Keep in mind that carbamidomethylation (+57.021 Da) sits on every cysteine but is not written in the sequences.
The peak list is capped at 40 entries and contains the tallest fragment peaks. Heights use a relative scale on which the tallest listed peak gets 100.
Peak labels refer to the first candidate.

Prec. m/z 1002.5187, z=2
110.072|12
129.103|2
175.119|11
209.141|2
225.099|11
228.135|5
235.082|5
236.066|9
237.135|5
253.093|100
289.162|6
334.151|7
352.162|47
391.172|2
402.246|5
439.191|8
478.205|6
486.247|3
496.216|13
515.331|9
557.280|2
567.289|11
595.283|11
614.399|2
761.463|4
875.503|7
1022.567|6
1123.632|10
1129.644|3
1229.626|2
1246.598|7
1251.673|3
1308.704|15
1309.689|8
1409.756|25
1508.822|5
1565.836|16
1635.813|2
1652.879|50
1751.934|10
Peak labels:
175.119 → y1 +R
289.162 → y2 +N
402.246 → y3 +I
515.331 → y4 +L
614.399 → y5 +V
761.463 → y6 +F
875.503 → y7 +N
1022.567 → y8 +F
1123.632 → y9 +T
1251.673 → y10 +Q
1308.704 → y11 +G
1409.756 → y12 +T
1508.822 → y13 +V
1565.836 → y14 +G
1652.879 → y15 +S
1751.934 → y16 +V
253.093 → b2 +DH
352.162 → b3 +V
439.191 → b4 +S
496.216 → b5 +G
595.283 → b6 +V
235.082 → b2-H2O
334.151 → b3-H2O
478.205 → b5-H2O
225.099 → a2
567.289 → a6
209.141 → HV-CO internal
228.135 → IN internal
237.135 → HV internal
110.072 → immonium H
Likeliest peptide: DHVSGVTGQTFNFVLINR [confident, 99%]
Modified residues: none
Precursor mass error: +0.2 ppm
Bond coverage: 16 of 17
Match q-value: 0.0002
Measured neutral mass: 2003.023 Da
Order taken from the database: D1-H2

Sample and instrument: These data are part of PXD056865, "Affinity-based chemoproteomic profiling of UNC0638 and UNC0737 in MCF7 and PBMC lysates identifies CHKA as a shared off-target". The sample originates from Homo sapiens. Affinity-based chemoproteomics was used to find protein targets of the G9a/GLP inhibitor UNC0638 and its inactive control UNC0737. A biotinylated UNC0638 analogue on streptavidin beads enriched binders from MCF7 or PBMC lysates pre-incubated with DMSO, UNC0638 or UNC0737 as competitors. Sample conditions: strain: MCF7; material: whole cell lysate; extract: affinity pull-down on immobilised UNC0965 (biotinylated UNC0638). The digestion used trypsin. Mass spectrometer used: Q Exactive. Note that fragments of known charge are reported as if singly charged.